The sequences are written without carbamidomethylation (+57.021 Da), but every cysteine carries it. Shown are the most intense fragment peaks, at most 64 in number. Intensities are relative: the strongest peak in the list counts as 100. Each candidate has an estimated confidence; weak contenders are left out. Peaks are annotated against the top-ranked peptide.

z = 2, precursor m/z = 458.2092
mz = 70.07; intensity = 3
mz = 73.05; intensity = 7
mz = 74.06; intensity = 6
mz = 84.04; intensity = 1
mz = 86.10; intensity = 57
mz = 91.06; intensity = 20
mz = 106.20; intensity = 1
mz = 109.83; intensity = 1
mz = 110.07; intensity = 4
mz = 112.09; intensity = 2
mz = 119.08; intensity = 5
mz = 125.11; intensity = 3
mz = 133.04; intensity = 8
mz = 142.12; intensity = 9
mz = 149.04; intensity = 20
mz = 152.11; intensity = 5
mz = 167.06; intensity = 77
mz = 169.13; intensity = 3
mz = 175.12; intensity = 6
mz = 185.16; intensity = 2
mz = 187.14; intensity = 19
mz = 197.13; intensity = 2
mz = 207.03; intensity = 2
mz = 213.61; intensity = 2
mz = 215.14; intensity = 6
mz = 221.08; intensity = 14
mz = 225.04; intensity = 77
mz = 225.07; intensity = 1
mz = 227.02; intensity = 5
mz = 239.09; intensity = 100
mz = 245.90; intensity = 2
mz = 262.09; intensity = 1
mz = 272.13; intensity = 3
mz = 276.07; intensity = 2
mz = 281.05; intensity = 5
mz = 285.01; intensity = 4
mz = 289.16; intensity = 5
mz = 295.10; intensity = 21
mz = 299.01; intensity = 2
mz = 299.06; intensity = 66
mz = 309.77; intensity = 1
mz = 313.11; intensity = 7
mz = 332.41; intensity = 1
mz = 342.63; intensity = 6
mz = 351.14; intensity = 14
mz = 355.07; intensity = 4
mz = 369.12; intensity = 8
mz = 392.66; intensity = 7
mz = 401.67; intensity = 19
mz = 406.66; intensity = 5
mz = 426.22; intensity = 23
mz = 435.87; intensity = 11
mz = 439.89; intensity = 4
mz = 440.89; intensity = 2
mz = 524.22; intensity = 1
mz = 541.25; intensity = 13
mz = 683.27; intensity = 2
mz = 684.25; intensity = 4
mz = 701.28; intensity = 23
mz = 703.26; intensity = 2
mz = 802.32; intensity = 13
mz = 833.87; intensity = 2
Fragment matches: {"74.06": "immonium T", "86.10": "immonium L/I", "110.07": "immonium H", "112.09": "immonium R-NH3", "133.04": "immonium C(cam)", "175.12": "y(1)", "187.14": "a(2)", "197.13": "b(2)-H2O", "215.14": "b(2)", "272.13": "y(2)-NH3", "289.16": "y(2)", "342.63": "y(5)-NH3++", "351.14": "y(5)++", "392.66": "y(6)-H2O++", "401.67": "y(6)++", "426.22": "y(3)", "524.22": "y(4)-NH3", "541.25": "y(4)", "683.27": "y(5)-H2O", "684.25": "y(5)-NH3", "701.28": "y(5)", "802.32": "y(6)"}
Leading candidate: LTCDHNR
Confidence: secure
Close rivals: -
Monoisotopic mass: 914.4028 Da
Precursor mass error: +1.1 ppm
Intensity explained: 32%
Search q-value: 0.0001
Neutral mass: 914.404 Da
Stretches of unproven order: none

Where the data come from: enzyme=trypsin. Note that fragmentation was by HCD.